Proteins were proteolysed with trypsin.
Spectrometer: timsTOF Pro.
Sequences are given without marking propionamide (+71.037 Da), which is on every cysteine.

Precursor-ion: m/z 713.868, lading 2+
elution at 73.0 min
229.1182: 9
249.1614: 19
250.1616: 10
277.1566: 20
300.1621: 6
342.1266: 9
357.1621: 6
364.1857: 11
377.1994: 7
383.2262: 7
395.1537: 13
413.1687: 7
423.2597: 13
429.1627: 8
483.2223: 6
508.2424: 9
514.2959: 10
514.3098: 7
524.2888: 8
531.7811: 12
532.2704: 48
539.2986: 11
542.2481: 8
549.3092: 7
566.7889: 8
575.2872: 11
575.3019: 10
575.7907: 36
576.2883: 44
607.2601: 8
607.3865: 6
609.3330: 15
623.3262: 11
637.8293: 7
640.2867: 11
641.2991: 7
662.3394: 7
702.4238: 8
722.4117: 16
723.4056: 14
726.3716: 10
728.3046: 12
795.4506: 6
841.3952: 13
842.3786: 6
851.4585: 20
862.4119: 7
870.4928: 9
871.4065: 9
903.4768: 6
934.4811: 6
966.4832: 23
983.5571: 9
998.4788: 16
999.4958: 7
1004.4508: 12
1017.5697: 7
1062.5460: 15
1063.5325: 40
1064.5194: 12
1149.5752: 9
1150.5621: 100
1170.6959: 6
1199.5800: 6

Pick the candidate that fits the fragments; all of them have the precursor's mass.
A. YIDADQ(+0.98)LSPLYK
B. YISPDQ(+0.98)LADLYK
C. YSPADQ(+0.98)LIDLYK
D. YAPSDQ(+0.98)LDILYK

YISPDQ(+0.98)LADLYK, listed as B.

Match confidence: confident
Assignments: 229.12 -> internal-DL, 249.16 -> a2+, 277.16 -> b2+, 364.19 -> b3+, 423.26 -> y3+, 429.16 -> internal-SPDQ(+0.98), 532.27 -> y9++, 566.79 -> y10-H2O++, 575.79 -> y10++, 576.29 -> y10++ iso1, 609.33 -> y5+, 623.33 -> y11-H2O++, 722.41 -> y6+, 851.46 -> y7+, 871.41 -> b8-H2O+, 966.48 -> y8+, 1004.45 -> b9+, 1063.53 -> y9+, 1150.56 -> y10+